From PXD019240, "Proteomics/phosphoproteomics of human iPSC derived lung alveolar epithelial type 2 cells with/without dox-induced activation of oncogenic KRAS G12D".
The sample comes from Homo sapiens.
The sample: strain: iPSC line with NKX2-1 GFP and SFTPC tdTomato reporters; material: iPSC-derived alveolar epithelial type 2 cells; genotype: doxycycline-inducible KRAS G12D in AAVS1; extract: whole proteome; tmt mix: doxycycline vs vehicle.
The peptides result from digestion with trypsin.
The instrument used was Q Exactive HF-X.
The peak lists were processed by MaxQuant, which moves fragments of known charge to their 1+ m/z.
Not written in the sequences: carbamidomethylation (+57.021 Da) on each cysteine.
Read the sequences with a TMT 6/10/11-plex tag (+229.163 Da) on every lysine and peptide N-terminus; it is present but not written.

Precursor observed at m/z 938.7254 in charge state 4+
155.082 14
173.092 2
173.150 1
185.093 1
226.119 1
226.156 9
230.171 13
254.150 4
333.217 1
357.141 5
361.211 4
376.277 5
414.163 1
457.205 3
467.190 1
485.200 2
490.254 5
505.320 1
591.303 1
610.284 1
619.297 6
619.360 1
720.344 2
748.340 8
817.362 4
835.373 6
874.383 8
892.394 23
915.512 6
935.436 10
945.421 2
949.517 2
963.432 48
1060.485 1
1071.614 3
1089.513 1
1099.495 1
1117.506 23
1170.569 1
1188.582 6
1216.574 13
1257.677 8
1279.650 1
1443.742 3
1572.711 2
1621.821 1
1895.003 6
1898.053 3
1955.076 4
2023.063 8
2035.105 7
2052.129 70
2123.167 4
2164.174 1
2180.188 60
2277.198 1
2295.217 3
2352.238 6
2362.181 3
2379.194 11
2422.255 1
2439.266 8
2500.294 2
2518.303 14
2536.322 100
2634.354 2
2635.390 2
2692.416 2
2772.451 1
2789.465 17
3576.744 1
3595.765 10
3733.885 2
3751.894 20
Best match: MEEESGAPGVPSGN[Deamidated]GAPGPKGEGERPAQNEK (prob. 0.95)
Elemental formula: C149[13C]12H258N41[15N]3O56S | Calculated mass: 3750.8728 Da | Precursor mass error: -0.1 ppm | Share of listed intensity explained: 89% | Bonds covered: 25 of 30 | Protein: Heterogeneous nuclear ribonucleoprotein M (HNRNPM, P52272) | Protein positions: 18-48 | Measured neutral mass: 3750.872 Da | Order not shown by the fragments: P19-K20, G21-E22, G23-E24, P26-Q28
Matched peaks: [(155.082, "PG internal"), (185.093, "PS internal"), (226.119, "GAP internal"), (230.171, "intact tag"), (254.150, "PGV internal"), (333.217, "a(1)"), (357.141, "PSGN[Deamidated] internal"), (361.211, "b(1)"), (376.277, "y(1)"), (414.163, "PSGN[Deamidated]G internal"), (485.200, "PSGN[Deamidated]GA internal"), (490.254, "b(2)"), (505.320, "y(2)"), (591.303, "a(3)"), (619.297, "b(3)"), (619.360, "y(3)"), (720.344, "a(4)"), (748.340, "b(4)"), (817.362, "b(5)-18"), (835.373, "b(5)"), (874.383, "b(6)-18"), (892.394, "b(6)"), (915.512, "y(6)"), (935.436, "a(7)"), (945.421, "b(7)-18"), (963.432, "b(7)"), (1060.485, "b(8)"), (1071.614, "y(7)"), (1089.513, "a(9)"), (1099.495, "b(9)-18"), (1117.506, "b(9)"), (1188.582, "a(10)"), (1216.574, "b(10)"), (1257.677, "y(9)"), (1443.742, "y(11)"), (1572.711, "b(14)"), (1898.053, "y(13)"), (1955.076, "y(14)"), (2035.105, "y(15)-17"), (2052.129, "y(15)"), (2123.167, "y(16)"), (2180.188, "y(17)"), (2277.198, "y(18)-18"), (2295.217, "y(18)"), (2352.238, "y(19)"), (2422.255, "y(20)-17"), (2439.266, "y(20)"), (2518.303, "y(21)-18"), (2536.322, "y(21)"), (2635.390, "y(22)"), (2692.416, "y(23)"), (2772.451, "y(24)-17"), (2789.465, "y(24)"), (3751.894, "parent")]